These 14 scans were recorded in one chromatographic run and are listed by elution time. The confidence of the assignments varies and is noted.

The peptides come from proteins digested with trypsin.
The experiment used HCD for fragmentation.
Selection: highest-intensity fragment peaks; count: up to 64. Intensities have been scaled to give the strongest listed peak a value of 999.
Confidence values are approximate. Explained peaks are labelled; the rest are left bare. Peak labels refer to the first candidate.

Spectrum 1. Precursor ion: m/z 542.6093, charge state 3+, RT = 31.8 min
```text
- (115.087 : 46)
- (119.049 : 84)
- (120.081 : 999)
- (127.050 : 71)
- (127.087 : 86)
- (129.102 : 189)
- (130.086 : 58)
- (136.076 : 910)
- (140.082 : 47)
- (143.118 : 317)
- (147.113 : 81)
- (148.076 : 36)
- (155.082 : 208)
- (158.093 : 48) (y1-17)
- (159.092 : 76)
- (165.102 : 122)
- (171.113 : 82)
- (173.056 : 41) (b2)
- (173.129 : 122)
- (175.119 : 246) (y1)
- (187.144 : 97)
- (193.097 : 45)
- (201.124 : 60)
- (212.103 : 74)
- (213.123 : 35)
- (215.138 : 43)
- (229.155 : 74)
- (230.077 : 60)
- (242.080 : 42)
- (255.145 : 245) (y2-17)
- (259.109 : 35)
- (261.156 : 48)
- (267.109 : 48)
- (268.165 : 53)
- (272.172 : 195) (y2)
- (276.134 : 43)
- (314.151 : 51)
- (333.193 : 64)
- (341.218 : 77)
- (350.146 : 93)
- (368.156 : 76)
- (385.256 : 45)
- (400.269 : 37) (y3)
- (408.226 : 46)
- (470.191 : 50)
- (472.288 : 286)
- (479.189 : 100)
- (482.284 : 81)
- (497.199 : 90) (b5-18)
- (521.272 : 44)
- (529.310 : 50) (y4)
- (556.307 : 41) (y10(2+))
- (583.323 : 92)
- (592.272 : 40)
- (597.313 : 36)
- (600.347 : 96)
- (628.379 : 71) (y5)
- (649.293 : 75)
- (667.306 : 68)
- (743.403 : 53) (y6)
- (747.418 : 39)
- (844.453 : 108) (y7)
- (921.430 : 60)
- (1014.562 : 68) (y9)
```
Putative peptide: GDNDLPGLTDVEKPR
Conf.: high
Molecular formula: C68H112N20O26; Error: +0.2 ppm; Bonds covered: 10 of 14; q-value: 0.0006; Order not fixed by the main ion series: G1-D2, N3-L5, G7-L8
Likely interfering peptide: ETHELGPNFQSLPR, 3+, precursor 542.27. Ions: 368.156 [b3], 385.256 [y3], 472.288 [y4], 600.347 [y5], 667.306 [b6], 747.418 [y6]

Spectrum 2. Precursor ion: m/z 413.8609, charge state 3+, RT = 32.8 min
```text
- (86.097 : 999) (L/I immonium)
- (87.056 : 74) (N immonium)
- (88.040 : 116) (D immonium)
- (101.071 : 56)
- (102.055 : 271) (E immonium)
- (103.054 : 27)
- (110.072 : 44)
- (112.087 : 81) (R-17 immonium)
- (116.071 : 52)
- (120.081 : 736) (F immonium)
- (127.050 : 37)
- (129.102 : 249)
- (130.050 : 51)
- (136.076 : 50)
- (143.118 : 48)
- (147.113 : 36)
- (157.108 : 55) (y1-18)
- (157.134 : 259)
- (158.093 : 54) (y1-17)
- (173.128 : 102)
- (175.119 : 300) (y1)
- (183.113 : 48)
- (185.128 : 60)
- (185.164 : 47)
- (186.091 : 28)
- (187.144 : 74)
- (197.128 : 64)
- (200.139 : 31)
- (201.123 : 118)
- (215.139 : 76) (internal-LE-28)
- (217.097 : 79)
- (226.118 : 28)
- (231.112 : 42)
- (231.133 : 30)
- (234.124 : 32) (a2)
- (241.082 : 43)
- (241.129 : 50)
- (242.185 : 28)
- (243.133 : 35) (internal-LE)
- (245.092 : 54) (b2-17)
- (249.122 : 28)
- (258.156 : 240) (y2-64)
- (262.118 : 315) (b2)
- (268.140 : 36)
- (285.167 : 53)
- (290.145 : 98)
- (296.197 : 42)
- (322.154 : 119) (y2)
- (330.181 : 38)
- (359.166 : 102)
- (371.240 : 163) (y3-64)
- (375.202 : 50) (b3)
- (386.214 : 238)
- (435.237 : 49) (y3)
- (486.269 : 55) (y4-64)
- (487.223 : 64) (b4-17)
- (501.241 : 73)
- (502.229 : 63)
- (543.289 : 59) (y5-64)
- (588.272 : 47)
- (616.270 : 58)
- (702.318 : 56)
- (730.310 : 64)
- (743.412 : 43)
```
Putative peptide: FNLEEGDIM[+15.9949]R
Conf.: fairly high
Molecular formula: C52H82N14O19S; Error: +0.6 ppm; Bonds covered: 5 of 9; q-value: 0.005; Order not fixed by the main ion series: F1-N2, E4-D7

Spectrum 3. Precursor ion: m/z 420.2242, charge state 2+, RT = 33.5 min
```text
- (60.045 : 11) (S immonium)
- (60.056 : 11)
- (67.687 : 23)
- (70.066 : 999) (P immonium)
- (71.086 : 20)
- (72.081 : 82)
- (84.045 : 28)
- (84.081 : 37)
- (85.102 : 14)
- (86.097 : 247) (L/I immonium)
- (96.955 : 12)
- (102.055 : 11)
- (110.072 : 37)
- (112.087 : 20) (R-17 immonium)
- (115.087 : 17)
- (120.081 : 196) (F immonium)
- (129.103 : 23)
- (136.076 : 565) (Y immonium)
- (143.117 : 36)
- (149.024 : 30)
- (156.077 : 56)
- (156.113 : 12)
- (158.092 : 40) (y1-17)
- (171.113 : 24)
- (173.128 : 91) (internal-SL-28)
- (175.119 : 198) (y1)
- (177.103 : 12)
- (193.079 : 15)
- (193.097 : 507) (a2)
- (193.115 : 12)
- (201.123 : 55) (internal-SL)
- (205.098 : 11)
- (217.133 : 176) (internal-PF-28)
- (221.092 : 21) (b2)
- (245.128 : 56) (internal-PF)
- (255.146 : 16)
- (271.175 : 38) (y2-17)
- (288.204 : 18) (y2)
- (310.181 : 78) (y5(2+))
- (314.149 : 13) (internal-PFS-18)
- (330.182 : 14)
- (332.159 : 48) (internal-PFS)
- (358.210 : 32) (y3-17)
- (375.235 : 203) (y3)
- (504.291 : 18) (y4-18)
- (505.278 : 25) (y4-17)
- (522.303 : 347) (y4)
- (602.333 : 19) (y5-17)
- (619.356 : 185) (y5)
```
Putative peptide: GYPFSLR
Conf.: medium

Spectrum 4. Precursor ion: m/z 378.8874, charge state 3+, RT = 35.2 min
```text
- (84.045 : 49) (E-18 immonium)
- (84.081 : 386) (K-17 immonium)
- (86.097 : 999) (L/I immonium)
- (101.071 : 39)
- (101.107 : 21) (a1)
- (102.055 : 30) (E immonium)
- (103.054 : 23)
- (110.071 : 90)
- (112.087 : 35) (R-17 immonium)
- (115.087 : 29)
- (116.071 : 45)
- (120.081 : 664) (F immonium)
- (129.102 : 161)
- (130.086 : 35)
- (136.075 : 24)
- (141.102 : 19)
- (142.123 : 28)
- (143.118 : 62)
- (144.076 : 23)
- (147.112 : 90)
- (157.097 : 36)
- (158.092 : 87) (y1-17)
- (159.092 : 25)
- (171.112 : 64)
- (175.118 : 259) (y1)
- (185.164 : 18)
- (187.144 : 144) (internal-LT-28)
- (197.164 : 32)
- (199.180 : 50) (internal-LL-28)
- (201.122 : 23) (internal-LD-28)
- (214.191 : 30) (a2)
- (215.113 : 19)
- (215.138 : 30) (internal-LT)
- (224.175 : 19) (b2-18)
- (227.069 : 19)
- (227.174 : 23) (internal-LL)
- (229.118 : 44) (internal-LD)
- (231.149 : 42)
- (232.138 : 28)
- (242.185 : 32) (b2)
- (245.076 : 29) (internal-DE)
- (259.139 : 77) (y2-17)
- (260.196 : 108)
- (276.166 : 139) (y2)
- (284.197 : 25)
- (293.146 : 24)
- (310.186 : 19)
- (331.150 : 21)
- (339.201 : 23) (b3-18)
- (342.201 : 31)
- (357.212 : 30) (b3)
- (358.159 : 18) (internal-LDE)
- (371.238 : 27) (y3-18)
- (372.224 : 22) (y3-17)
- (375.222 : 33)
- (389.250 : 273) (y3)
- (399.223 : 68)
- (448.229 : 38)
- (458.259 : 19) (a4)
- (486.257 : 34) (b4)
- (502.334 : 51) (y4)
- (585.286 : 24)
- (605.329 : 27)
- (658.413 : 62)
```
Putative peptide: KLDEFLLTR
Conf.: high
Molecular formula: C52H87N13O15; Error: -3.6 ppm; Bonds covered: 7 of 8; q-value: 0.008; Order not fixed by the main ion series: K1-L2

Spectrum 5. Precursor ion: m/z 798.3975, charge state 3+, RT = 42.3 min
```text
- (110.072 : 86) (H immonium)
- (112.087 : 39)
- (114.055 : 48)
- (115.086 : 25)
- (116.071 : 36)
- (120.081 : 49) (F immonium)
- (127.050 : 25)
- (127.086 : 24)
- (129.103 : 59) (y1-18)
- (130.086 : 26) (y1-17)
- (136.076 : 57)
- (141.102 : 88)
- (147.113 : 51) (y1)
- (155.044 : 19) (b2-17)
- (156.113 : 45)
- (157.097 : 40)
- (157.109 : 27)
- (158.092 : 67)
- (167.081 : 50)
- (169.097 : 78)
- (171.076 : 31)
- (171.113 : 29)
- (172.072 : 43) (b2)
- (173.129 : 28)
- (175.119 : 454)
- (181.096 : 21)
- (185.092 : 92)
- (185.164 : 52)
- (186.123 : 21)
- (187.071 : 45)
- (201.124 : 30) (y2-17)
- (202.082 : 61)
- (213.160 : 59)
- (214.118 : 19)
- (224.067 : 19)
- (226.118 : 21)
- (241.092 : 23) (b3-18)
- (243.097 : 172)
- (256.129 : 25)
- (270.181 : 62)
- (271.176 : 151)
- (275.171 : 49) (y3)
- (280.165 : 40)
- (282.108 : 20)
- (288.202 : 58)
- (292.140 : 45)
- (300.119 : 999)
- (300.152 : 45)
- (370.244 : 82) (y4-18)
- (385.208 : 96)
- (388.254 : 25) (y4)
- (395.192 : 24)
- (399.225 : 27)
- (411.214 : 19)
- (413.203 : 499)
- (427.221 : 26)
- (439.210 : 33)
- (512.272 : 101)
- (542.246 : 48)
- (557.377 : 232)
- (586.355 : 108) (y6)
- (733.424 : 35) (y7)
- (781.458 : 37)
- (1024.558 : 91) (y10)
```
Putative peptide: GNSTSNVPAPSIEDPGHFPTLGAK
Conf.: fairly high
Molecular formula: C104H161N29O36; Error: +2.0 ppm; Bonds covered: 7 of 23; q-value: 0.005; Order not fixed by the main ion series: G1-N2, S3-D14, P15-H17, P19-T20, G22-A23

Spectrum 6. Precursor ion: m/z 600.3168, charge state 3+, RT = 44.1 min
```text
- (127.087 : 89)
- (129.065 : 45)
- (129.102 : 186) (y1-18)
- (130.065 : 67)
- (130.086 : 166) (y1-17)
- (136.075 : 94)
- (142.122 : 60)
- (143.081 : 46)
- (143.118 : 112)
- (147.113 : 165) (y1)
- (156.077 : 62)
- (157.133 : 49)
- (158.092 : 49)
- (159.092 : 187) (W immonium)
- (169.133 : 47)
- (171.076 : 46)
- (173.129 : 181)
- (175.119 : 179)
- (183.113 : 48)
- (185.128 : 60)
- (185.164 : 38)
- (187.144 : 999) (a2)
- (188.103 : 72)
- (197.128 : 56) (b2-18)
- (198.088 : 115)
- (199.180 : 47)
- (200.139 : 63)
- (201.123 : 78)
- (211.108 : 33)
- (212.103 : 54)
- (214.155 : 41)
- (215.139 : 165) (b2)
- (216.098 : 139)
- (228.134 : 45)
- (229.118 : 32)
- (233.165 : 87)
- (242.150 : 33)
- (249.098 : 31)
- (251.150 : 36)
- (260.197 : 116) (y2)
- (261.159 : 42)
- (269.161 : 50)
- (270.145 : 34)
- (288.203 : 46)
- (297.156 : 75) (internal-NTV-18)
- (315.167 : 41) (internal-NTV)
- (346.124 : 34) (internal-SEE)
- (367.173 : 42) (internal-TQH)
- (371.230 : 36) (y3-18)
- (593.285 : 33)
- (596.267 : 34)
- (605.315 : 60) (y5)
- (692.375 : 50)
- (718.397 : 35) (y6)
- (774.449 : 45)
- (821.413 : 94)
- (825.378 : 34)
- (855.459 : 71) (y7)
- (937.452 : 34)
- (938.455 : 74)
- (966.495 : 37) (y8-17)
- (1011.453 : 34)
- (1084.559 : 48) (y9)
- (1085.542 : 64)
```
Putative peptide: TLNTVWTQHLSEEIK
Conf.: high
Molecular formula: C80H127N21O26; Error: +1.4 ppm; Bonds covered: 7 of 14; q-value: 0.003; Order not fixed by the main ion series: T1-L2, N3-W6, T7-Q8, S11-E13

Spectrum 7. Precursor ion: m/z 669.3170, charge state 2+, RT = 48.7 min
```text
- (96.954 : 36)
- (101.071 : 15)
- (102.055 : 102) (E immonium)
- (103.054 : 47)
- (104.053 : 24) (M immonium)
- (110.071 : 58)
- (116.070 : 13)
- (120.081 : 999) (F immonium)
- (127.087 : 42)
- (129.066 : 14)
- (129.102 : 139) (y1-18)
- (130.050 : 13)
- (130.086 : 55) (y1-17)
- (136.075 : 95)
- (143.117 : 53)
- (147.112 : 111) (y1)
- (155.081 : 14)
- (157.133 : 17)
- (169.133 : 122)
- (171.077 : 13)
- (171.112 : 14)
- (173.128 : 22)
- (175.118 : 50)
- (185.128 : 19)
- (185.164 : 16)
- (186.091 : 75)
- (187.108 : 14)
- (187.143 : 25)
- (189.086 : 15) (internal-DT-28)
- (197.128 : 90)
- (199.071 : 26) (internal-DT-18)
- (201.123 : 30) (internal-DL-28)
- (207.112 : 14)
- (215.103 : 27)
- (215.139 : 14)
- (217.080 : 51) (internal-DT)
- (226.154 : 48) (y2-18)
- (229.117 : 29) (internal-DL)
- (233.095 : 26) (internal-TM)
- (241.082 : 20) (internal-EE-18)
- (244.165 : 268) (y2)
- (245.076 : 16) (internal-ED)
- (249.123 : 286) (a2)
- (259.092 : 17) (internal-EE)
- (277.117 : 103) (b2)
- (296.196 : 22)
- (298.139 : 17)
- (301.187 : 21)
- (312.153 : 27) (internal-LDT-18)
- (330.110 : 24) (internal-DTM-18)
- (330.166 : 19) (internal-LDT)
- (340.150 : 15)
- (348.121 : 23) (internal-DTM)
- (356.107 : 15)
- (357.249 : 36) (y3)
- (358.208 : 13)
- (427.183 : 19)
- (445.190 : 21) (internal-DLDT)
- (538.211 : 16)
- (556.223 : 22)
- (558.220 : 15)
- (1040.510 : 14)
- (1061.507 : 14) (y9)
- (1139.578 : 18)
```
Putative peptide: FEEDLDTMLPK
Conf.: fairly high
Molecular formula: C59H92N12O21S; Error: -2.0 ppm; Bonds covered: 4 of 10; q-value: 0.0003; Order not fixed by the main ion series: F1-E2, E3-M8

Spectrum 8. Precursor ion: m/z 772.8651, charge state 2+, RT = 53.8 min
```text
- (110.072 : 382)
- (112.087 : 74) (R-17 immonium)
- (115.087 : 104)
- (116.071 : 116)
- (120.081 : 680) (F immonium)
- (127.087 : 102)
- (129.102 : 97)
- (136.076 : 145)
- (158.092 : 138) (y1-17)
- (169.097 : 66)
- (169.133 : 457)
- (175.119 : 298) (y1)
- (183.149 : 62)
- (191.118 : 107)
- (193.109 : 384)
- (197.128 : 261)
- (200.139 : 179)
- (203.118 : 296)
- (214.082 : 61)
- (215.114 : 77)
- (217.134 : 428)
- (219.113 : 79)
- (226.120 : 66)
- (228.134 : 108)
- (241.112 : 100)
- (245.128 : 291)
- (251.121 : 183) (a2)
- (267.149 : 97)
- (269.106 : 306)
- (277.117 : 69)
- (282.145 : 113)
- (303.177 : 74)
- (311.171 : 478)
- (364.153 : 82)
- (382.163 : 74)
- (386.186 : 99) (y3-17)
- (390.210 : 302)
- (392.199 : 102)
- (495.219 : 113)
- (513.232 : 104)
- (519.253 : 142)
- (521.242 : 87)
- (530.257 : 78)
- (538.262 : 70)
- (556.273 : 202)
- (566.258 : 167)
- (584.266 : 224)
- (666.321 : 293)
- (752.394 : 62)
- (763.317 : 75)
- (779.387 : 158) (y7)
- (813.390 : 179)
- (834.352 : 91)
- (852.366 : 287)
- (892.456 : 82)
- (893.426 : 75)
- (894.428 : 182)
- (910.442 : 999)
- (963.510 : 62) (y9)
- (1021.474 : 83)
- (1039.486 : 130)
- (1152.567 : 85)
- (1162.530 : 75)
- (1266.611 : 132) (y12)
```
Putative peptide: FMTSDALGFTAPMR
Conf.: fairly high
Molecular formula: C68H105N17O20S2; Error: -0.4 ppm; Bonds covered: 4 of 13; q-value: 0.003; Order not fixed by the main ion series: F1-M2, T3-D5, A6-L7, G8-M13

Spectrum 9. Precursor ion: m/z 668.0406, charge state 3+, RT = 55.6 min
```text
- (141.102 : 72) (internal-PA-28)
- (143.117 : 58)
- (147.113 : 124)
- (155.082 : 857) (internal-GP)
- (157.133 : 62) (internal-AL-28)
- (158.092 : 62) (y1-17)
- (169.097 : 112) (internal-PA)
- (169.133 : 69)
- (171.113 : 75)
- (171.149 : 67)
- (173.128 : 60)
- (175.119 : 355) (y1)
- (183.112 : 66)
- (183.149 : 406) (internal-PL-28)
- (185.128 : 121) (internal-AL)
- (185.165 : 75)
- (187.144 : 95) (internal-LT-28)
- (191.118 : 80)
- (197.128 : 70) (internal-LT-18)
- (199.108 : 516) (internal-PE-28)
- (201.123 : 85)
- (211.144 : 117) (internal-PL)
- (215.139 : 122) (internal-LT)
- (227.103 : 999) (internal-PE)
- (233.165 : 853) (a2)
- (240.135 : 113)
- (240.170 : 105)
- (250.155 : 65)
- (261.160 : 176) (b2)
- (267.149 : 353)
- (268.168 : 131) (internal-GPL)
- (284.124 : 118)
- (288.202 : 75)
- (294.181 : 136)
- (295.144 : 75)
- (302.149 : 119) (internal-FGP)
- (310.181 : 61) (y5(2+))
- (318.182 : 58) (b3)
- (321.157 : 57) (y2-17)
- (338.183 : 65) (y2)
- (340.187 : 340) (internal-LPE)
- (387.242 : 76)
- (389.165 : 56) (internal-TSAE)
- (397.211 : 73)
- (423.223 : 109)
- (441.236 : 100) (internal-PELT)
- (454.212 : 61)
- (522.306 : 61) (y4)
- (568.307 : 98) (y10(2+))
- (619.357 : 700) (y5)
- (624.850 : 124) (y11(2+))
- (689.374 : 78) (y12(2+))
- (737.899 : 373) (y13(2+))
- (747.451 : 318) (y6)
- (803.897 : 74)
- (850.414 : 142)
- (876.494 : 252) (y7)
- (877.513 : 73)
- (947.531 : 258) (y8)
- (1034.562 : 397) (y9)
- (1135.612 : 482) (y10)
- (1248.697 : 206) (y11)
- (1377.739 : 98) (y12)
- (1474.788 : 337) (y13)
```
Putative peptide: LFGPLPELTSAEKPALYR
Conf.: high
Molecular formula: C94H148N22O26; Error: +3.2 ppm; Bonds covered: 14 of 17; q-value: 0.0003; Order not fixed by the main ion series: L1-F2, P4-L5, A15-L16

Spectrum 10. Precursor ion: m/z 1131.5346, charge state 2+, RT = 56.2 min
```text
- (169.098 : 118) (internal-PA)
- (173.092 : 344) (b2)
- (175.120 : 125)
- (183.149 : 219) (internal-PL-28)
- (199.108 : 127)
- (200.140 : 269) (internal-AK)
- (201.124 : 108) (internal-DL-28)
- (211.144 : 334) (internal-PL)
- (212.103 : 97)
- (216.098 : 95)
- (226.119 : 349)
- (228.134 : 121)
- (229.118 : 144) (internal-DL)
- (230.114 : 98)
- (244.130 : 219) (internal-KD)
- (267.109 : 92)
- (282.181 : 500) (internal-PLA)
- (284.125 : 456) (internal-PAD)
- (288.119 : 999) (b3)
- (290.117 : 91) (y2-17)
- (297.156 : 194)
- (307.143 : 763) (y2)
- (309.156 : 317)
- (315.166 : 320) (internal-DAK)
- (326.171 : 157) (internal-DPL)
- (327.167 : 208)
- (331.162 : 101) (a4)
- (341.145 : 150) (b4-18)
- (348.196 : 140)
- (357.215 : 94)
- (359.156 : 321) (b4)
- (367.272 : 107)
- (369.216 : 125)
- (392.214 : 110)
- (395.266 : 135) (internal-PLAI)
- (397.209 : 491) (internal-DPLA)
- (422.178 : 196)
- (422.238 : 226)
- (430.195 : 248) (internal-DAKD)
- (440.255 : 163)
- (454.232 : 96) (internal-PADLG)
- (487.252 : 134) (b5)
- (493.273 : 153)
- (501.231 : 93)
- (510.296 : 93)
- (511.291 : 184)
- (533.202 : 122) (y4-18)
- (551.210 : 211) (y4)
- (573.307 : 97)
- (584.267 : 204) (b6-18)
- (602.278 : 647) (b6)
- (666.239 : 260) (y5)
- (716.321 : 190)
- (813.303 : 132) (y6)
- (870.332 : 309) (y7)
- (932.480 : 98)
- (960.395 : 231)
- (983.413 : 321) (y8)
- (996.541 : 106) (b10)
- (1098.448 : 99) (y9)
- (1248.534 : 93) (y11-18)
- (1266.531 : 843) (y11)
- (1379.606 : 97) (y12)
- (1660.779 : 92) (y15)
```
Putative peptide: TADAKDPLAIPADLGFDEDC[+57.0215]K
Conf.: high
Molecular formula: C97H152N24O36S; Error: +1.1 ppm; Bonds covered: 14 of 20; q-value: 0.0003; Order not fixed by the main ion series: T1-A2, P7-A9, P11-A12, E18-D19, C20-K21

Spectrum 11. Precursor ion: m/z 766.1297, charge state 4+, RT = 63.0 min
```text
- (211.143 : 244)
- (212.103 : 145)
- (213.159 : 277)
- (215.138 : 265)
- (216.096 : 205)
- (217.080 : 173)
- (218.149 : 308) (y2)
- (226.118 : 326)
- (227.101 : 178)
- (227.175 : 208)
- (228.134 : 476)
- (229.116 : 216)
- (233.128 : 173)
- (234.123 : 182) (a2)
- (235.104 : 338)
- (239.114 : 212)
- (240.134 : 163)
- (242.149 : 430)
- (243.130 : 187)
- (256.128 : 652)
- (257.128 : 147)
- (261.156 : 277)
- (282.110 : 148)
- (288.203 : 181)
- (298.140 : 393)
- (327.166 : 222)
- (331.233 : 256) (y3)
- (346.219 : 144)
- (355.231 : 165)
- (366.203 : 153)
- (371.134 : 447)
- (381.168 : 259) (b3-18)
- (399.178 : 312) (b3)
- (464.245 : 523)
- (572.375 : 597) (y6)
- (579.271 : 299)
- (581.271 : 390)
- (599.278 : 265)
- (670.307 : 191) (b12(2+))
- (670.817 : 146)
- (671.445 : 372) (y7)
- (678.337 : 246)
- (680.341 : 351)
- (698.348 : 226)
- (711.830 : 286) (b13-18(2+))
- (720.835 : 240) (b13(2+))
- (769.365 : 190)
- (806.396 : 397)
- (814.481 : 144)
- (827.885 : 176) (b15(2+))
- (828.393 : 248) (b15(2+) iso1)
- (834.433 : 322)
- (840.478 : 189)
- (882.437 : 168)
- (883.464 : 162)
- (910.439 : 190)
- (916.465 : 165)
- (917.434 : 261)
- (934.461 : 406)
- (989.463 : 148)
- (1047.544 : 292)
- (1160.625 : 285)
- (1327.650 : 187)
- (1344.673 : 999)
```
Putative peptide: NFHGTVDAFHVNTVDTTGAGDSFVGALLAK
Conf.: fairly high
Molecular formula: C136H205N37O44; Error: -1.4 ppm; Bonds covered: 8 of 29; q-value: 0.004; Order not fixed by the main ion series: N1-H3, G4-N12, V14-D15, T16-F23, G25-L27, A29-K30

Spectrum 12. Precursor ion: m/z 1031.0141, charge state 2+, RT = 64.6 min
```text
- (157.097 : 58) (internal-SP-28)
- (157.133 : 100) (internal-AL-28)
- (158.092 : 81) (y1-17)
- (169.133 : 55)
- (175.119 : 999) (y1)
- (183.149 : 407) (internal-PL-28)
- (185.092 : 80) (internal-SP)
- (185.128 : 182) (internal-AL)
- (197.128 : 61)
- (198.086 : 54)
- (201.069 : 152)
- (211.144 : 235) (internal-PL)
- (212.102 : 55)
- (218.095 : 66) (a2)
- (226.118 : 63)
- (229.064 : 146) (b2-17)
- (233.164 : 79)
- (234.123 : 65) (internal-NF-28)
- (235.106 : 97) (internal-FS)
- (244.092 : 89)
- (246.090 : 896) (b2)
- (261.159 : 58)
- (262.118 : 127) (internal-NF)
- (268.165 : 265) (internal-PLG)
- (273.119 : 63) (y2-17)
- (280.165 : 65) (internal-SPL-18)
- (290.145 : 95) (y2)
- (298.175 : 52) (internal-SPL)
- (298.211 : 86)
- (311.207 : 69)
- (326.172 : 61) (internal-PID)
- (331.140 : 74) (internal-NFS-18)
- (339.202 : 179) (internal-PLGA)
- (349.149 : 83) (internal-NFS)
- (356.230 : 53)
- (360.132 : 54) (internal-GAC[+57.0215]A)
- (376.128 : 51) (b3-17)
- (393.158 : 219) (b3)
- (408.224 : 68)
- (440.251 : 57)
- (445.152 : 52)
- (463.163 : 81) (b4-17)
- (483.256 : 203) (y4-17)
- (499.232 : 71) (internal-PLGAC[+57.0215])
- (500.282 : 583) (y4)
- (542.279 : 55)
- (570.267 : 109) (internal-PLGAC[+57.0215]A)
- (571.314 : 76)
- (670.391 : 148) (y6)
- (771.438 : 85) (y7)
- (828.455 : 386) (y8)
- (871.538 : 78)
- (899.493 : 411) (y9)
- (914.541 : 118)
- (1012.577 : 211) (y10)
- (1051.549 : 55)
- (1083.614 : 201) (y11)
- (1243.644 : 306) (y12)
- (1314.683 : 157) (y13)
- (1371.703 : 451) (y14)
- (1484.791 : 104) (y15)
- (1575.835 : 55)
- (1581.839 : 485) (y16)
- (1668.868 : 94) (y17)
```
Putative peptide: MNFSPLGAC[+57.0215]ALAGTGLPIDR
Conf.: high
Molecular formula: C89H145N25O27S2; Error: -2.3 ppm; Bonds covered: 16 of 19; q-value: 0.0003; Order not fixed by the main ion series: M1-N2, G15-L16, P17-I18

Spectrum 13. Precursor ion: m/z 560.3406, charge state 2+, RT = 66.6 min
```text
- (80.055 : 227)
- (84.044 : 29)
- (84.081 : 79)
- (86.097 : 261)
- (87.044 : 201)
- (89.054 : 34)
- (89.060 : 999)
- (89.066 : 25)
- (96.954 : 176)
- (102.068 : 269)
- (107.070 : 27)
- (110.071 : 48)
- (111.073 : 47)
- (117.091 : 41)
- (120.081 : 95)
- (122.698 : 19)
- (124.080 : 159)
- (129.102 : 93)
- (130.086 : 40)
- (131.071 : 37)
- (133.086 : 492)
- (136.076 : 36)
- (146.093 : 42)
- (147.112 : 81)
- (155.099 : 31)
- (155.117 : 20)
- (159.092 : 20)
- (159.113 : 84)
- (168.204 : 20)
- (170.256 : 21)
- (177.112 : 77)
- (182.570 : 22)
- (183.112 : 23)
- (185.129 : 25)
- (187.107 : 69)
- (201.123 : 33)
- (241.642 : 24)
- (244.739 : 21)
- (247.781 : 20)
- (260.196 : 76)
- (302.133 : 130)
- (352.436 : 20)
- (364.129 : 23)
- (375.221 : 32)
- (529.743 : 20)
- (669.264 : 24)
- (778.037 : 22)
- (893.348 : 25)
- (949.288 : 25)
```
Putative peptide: unassigned

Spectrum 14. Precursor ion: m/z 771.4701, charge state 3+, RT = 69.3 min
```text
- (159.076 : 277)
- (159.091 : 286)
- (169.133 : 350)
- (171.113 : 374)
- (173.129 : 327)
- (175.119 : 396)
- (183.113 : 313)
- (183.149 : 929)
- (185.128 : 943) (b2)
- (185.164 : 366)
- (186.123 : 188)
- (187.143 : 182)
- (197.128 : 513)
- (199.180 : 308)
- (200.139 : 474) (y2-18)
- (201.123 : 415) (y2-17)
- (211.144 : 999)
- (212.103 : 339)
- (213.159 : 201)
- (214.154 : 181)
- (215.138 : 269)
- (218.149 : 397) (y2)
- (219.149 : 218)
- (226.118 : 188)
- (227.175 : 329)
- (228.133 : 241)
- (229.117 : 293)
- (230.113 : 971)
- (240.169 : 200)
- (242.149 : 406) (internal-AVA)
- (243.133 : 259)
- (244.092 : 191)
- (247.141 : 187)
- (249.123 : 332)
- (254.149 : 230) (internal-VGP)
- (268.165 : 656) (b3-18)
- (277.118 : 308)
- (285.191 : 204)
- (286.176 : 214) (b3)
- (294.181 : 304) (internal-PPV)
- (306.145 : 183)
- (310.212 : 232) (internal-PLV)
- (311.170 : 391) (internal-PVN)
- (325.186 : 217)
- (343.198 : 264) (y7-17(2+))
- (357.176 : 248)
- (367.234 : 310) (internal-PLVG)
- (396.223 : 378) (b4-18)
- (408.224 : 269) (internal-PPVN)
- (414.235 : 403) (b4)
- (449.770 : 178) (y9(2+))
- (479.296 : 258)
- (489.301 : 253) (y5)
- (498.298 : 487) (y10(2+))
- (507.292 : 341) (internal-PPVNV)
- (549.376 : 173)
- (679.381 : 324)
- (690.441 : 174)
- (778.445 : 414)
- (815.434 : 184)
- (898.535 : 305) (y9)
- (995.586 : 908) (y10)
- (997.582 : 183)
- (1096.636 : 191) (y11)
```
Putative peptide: ALTQIPLVGPLLTPPVNVTAVAK
Conf.: fairly high
Molecular formula: C108H186N26O29; Error: +0.2 ppm; Bonds covered: 8 of 22; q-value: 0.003; Order not fixed by the main ion series: A1-L2, I5-L12, P15-V18, T19-V21, A22-K23